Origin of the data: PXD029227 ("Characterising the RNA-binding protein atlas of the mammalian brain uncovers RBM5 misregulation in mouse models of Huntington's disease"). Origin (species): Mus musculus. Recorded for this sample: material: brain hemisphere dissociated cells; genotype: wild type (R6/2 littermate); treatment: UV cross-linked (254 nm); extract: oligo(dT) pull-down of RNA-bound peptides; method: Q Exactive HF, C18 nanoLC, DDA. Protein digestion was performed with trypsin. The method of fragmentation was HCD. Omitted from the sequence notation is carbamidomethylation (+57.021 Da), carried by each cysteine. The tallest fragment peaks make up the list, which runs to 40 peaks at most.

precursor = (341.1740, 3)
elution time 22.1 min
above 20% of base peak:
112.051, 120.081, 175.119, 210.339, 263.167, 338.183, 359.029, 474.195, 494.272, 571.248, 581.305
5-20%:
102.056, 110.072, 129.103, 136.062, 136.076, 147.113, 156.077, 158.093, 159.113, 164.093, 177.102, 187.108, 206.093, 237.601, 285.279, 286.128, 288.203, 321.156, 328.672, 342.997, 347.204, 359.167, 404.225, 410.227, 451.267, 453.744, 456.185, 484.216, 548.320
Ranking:
1. DSRDPLYR: 0.99
PTMs: none; Monoisotopic mass: 1020.4989 Da; Error: +1.3 ppm; Matched intensity: 45%; Backbone bonds with an ion: 7 of 7; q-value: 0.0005; Protein match: Nuclear receptor coactivator 5 (Ncoa5, Q91W39); Precursor neutral mass: 1020.500 Da; Order not fixed by the main ion series: none
Assignments: 136.076 -> Y immonium, 158.093 -> y1-NH3, 175.119 -> y1, 237.601 -> b4++, 286.128 -> b5++, 321.156 -> y2-NH3, 338.183 -> y2, 359.167 -> b3, 410.227 -> y6++, 451.267 -> y3, 453.744 -> y7++, 456.185 -> b4-H2O, 474.195 -> b4, 548.320 -> y4, 571.248 -> b5